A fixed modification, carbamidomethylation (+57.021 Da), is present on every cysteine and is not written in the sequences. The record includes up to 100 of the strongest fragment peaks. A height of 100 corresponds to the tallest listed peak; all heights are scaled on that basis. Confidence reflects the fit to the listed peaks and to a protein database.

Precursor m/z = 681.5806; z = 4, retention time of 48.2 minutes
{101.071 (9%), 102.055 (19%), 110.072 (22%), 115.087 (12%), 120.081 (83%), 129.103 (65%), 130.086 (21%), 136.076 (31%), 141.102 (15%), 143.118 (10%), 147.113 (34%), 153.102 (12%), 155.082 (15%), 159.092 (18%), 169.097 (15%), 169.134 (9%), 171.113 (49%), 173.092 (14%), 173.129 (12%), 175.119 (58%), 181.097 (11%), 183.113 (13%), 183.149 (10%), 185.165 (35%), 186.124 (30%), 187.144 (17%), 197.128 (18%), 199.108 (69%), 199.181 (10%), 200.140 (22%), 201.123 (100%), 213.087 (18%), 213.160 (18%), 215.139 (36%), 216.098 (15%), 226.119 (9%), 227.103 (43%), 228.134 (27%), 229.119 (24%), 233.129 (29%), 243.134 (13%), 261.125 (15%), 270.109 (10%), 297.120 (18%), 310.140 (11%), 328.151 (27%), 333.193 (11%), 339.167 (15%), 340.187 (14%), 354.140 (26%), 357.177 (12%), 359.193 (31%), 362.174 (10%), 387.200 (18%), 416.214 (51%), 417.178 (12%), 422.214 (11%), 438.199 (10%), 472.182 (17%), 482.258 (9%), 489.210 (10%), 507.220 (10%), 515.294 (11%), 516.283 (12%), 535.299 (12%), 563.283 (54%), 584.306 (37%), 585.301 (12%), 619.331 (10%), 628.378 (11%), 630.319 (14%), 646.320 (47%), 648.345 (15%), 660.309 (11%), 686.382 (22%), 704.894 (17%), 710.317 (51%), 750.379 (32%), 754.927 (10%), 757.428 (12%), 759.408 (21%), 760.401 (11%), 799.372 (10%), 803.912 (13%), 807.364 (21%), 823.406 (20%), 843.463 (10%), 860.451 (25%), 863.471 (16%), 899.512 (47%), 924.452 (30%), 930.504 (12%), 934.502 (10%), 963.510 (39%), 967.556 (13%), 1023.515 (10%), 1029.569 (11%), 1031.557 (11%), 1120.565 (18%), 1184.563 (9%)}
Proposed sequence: TPELNLDQFHDKTPYTIM[Oxidation]FGPDK (high)
Chemical formula: C123H183N29O39S
Theoretical neutral mass: 2722.2949 Da
Precursor mass error: -0.6 ppm
Intensity explained: 41%
Bonds covered: 10 of 22
From protein: Calnexin (CANX, P27824)
Location: 171-193
Organism: Homo sapiens
Order not shown by the fragments: T1-P2, L4-T13, P14-Y15, P21-D22
What each peak is:
101.071 imm. Q
102.055 imm. E
110.072 imm. H
120.081 imm. F
129.103 y1-H2O
130.086 y1-NH3
136.076 imm. Y
147.113 y1
171.113 a2
181.097 b2-H2O
199.108 b2
270.109 internal GPD
310.140 b3-H2O
328.151 b3
339.167 internal ELN-H2O
340.187 internal PEL
357.177 internal ELN
359.193 y3
362.174 internal TPY
416.214 y4
417.178 internal FGPD
563.283 y5
646.320 y6-CH4SO
710.317 y6
759.408 y7-CH4SO
823.406 y7
860.451 y8-CH4SO
924.452 y8
1023.515 y9-CH4SO
1120.565 y10-CH4SO
1184.563 y10

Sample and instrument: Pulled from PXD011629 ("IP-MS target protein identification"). The sample was digested using trypsin. Precursor fragmentation: HCD.